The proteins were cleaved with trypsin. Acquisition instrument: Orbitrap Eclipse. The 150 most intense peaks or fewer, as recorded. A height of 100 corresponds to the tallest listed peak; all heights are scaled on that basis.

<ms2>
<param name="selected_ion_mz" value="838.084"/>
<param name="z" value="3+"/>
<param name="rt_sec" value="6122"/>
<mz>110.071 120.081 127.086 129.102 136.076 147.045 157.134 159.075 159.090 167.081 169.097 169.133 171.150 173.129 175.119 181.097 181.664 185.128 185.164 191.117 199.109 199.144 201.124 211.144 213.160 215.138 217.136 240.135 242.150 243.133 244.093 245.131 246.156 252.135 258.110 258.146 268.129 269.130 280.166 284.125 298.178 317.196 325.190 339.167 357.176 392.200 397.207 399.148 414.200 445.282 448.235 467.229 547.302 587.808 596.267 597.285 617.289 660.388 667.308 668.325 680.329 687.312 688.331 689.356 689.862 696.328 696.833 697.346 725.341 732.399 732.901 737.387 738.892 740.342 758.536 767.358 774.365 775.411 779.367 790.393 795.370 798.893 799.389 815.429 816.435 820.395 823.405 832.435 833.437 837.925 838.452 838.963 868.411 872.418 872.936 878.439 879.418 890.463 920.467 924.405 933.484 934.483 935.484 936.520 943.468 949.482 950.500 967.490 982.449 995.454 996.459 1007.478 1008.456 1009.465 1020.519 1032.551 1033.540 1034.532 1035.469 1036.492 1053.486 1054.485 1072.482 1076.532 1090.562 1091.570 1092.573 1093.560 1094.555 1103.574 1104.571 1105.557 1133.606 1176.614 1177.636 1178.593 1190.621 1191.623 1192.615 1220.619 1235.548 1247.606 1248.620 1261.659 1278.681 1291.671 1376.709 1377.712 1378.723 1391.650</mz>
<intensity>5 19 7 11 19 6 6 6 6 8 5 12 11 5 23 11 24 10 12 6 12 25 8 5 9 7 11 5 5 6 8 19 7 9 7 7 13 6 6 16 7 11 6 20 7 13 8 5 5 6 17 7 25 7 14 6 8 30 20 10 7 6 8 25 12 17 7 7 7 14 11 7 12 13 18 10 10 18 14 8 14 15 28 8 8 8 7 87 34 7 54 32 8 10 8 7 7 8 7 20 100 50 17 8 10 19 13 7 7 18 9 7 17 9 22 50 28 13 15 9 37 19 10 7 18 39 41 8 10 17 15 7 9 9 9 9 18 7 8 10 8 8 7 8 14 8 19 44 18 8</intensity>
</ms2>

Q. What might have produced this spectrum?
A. LMFYGQGAGGAPTASAVTGDLVMAAR
Certainty: very strong, 99%

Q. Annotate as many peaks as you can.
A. 175.12 = y1, 246.16 = y2, 317.20 = y3, 448.24 = y4, 547.30 = y5, 660.39 = y6, 775.41 = y7, 832.44 = y8, 933.48 = y9, 1032.55 = y10, 1190.62 = y12, 1261.66 = y13, 245.13 = b2, 392.20 = b3, 740.34 = b6, 868.41 = b8, 982.45 = b10, 1053.49 = b11, 878.44 = y20-NH3++, 1035.47 = b11-H2O, 1391.65 = b15-H2O, 217.14 = a2, 240.14 = SAV-H2O internal, 258.15 = SAV internal, 357.18 = PTAS internal, 120.08 = imm F, 136.08 = imm Y, 833.44 = y8 iso1, 934.48 = y9 iso1, 935.48 = y9 iso2, 1054.49 = b11 iso1, 1191.62 = y12 iso1

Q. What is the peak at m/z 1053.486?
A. Ion b11 is the peak at m/z 1053.486: the first 11 residues (LMFYGQGAGGA), charge 1+.

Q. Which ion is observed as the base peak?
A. The identity of the m/z 933.484 peak is y9: the last 9 residues (TGDLVMAAR), charge 1+.

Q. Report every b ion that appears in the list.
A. b2, b3, b6, b8, b10 and b11.